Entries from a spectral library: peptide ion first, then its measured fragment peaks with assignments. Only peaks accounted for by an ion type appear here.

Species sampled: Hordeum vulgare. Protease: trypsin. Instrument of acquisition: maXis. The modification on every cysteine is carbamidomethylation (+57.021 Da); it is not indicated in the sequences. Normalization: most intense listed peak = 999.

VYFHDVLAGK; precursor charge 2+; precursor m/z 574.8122
1. Ion at 263.1413, int. 440 <b2>
2. Ion at 275.1725, int. 579 <y3>
3. Ion at 388.2585, int. 224 <y4>
4. Ion at 443.7468, int. 278 <y8++>
5. Ion at 487.3263, int. 426 <y5>
6. Ion at 525.2830, int. 274 <y9++>
7. Ion at 529.2672, int. 202 <b4-H2O>
8. Ion at 602.3492, int. 814 <y6>
9. Ion at 644.2811, int. 278 <b5-H2O>
10. Ion at 662.2879, int. 542 <b5>
11. Ion at 739.4122, int. 999 <y7>
12. Ion at 874.4532, int. 196 <b7>
13. Ion at 886.4863, int. 586 <y8>
14. Ion at 945.5041, int. 483 <b8>
Chance of being right: 0.99

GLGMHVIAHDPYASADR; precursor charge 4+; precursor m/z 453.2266
1. Ion at 273.1203, int. 126 <y2-NH3>
2. Ion at 274.1047, int. 56 <int SAD>
3. Ion at 290.1495, int. 63 <y2>
4. Ion at 322.1898, int. 104 <int IAH>
5. Ion at 324.1318, int. 230 <int AHD>
6. Ion at 326.1289, int. 625 <int GMH>
7. Ion at 344.1621, int. 92 <y3-NH3>
8. Ion at 345.1416, int. 55 <int ASAD>
9. Ion at 350.2206, int. 86 <int HVI>
10. Ion at 361.1846, int. 338 <y3>
11. Ion at 368.1788, int. 52 <int MHV>
12. Ion at 421.2581, int. 183 <int HVIA>
13. Ion at 425.1985, int. 419 <int GMHV>
14. Ion at 430.2042, int. 110 <y4-H2O>
15. Ion at 437.2158, int. 201 <int IAHD>
16. Ion at 448.2183, int. 999 <y4>
17. Ion at 468.2399, int. 91 <a5>
18. Ion at 496.2392, int. 87 <b5>
19. Ion at 501.2437, int. 39 <y5-H2O>
20. Ion at 519.2564, int. 928 <y5>
21. Ion at 567.3096, int. 38 <a6>
22. Ion at 595.3060, int. 102 <b6>
23. Ion at 682.3188, int. 363 <y6>
24. Ion at 761.3586, int. 89 <y7-H2O>
25. Ion at 779.3733, int. 650 <y7>
26. Ion at 894.4000, int. 99 <y8>
Chance of being right: 0.99

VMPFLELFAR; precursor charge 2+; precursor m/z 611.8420
1. Ion at 245.1320, int. 28 <int PF>
2. Ion at 318.1802, int. 18 <y5++>
3. Ion at 328.1760, int. 29 <b3>
4. Ion at 356.2210, int. 37 <int LEL>
5. Ion at 358.2158, int. 262 <int PFL>
6. Ion at 376.1712, int. 41 <int MPF>
7. Ion at 376.2011, int. 84 <y3-NH3>
8. Ion at 390.2027, int. 126 <int FLE>
9. Ion at 393.2259, int. 308 <y3>
10. Ion at 487.2584, int. 259 <int PFLE>
11. Ion at 506.3123, int. 499 <y4>
12. Ion at 600.3397, int. 55 <int PFLEL>
13. Ion at 617.3395, int. 62 <y5-H2O>
14. Ion at 635.3565, int. 616 <y5>
15. Ion at 748.4390, int. 999 <y6>
16. Ion at 895.5084, int. 507 <y7>
17. Ion at 992.5640, int. 469 <y8>
Chance of being right: 0.99